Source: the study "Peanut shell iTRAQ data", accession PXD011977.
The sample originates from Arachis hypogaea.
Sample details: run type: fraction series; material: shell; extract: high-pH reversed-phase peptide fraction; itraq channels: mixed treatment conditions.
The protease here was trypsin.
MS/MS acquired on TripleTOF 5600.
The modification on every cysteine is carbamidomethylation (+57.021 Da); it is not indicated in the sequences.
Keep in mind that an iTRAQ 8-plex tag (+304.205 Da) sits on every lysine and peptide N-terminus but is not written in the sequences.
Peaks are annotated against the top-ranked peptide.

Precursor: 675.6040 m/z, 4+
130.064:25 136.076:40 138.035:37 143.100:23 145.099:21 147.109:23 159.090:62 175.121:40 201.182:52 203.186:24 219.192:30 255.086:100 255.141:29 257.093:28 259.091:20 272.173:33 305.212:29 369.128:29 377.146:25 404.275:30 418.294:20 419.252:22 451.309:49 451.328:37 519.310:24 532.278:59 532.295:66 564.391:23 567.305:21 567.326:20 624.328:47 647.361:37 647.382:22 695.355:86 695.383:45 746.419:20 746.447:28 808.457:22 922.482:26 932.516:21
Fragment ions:
| m/z | ion |
|---|---|
| 175.121 | y1 +R |
| 272.173 | y2 +P |
| 532.295 | y4 +PY |
| 567.305 | b2 +FD |
| 624.328 | b3 +G |
| 695.355 | b4 +A |
| 808.457 | b5 +L |
| 922.482 | b6 +N |
| 255.141 | y2-NH3 |
| 136.076 | imm Y |
| 305.212 | whole tag |
Assignment: FDGALNVDVTEFQTNLVPYPR
ID confidence: favoured, 70%
Alternative assignments: FDGAINVDVTEFQTNLVPYPR [outside chance, 20%]
I/L variants: identical fragment masses.
Measured neutral mass: 2698.387 Da